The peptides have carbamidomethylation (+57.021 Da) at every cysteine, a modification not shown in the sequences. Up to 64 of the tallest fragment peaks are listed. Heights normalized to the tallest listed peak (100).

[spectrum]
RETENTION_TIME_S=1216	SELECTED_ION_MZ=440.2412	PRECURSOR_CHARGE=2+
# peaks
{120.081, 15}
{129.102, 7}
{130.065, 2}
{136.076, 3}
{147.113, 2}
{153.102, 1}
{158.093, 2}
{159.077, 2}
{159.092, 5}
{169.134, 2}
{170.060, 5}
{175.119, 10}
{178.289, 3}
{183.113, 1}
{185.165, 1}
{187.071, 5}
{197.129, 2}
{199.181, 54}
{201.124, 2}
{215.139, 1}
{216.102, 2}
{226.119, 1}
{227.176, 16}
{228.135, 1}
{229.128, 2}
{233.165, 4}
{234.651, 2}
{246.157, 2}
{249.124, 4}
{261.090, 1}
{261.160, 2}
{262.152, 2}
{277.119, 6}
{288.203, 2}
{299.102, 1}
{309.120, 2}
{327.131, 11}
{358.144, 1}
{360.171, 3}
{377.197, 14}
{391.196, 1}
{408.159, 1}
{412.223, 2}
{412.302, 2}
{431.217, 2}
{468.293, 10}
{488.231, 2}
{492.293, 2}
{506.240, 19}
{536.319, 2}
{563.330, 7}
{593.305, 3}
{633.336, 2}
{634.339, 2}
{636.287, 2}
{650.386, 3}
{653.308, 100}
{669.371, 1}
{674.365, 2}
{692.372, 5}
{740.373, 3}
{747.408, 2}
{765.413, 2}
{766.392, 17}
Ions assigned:
ion	m/z
y(1) +R	175.12
y(2) +A	246.16
y(3) +M	377.20
y(4) +E	506.24
y(5) +F	653.31
y(6) +L	766.39
b(2) +LL	227.18
y(1)-NH3	158.09
y(2)-NH3	229.13
y(3)-NH3	360.17
y(4)-H2O	488.23
y(5)-NH3	636.29
a(2)	199.18
int LF-CO	233.17
int FE-CO	249.12
int EM	261.09
int LF	261.16
int FE	277.12
int FEM	408.16
imm(F)	120.08
Suggested sequence: LLFEMAR [confident, 99%]
Intensity explained: 69% | Cleavages seen: 6 of 6 | Neutral mass: 878.468 Da

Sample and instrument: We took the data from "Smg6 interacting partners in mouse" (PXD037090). Organism: Mus musculus. Sample conditions: material: chromatoid body from testis; genotype: control (Smg6 floxed, Ngn3-Cre negative); extract: DDX4 immunoprecipitation (chromatoid body isolation). Enzyme used for proteolysis: trypsin. Tandem mass spectra were obtained on LTQ Orbitrap Elite by means of HCD fragmentation.